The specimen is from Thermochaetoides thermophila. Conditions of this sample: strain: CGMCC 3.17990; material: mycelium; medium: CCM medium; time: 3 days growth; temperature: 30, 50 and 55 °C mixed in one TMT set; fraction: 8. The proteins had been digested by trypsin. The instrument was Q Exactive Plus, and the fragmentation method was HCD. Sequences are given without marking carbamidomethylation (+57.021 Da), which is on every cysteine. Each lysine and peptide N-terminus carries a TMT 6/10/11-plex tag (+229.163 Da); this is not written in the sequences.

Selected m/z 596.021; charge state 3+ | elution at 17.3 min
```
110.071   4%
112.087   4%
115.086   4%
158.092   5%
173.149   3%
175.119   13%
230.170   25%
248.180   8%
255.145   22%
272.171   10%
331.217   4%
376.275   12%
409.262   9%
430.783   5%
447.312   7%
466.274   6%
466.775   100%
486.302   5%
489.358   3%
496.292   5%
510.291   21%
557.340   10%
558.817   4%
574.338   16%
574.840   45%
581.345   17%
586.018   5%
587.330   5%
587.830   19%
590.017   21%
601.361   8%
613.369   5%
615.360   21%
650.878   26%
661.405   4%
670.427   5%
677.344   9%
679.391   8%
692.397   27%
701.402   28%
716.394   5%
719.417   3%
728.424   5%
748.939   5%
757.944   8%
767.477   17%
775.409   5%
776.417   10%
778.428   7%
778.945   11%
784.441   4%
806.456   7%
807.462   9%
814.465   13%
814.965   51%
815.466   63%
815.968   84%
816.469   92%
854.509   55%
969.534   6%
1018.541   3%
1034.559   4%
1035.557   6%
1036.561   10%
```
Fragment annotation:
  466.775 b4++
  854.509 y8+
  701.402 b9++
  692.397 b9-H2O++
  650.878 b8++
  230.170 cleaved tag
  255.145 y2-NH3+
  615.360 b7++
  510.291 b5++
  590.017 precursor-H2O+++
  767.477 y7+
  175.119 y1+
  557.340 y5+
  272.171 y2+
  409.262 b3++
  757.944 b10++
  969.534 y9+
  728.424 y11++
  748.939 b10-H2O++
  670.427 y6+
  158.092 y1-NH3+
  486.302 y4+
  558.817 b6++
  331.217 b1+
  112.087 immonium R-NH3
  719.417 y11-H2O++
Peptide call: TKEDSPLATLPR (near certain)
Calculated monoisotopic mass: 1785.0402 Da
Share of listed intensity explained: 44%
Bonds covered: 10 of 11
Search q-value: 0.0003
From protein: NADH dehydrogenase [ubiquinone] iron-sulfur protein 4, mitochondrial (CTHT_0039340, G0S3Y7)
Protein positions: 47-58
Taxon: Chaetomium thermophilum
Observed mass: 1785.041 Da